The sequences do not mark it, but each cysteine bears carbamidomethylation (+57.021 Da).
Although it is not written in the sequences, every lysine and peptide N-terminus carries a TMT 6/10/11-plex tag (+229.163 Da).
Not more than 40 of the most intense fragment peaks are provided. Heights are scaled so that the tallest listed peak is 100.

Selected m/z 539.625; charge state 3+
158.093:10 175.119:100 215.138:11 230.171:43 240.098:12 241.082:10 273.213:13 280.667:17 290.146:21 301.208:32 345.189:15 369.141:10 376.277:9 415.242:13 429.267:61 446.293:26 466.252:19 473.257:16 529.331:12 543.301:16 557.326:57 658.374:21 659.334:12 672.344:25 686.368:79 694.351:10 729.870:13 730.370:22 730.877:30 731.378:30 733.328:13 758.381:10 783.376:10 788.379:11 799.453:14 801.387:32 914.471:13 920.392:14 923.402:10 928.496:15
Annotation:
y1	175.119
y4^2	280.667
y5^2	345.189
y7^2	466.252
b1	301.208
b2	429.267
b3	557.326
b4	686.368
b5	799.453
b6	928.496
y1-17	158.093
y3-17	415.242
y4-17	543.301
y5-17	672.344
y6-17	801.387
y7-17	914.471
a1	273.213
a3	529.331
a4	658.374
intact tag	230.171
Sequence: AQQELEEQTRR
Assignment confidence: very high
Modified residues: only the fixed ones; Elemental formula: C63[13C]4H114N21[15N]O24; Monoisotopic mass: 1615.8481 Da; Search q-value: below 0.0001; Protein: Moesin (Msn, P26041); Stretches of unproven order: Q8-R10

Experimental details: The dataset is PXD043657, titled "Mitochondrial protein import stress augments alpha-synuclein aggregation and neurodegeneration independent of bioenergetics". The specimen is from Mus musculus. Sample details: material: spinal cord, Triton X-100 insoluble fraction; extract: 0.5% Triton X-100 insoluble fraction. Protein digestion was performed with trypsin. Spectrometer: Orbitrap Fusion Lumos.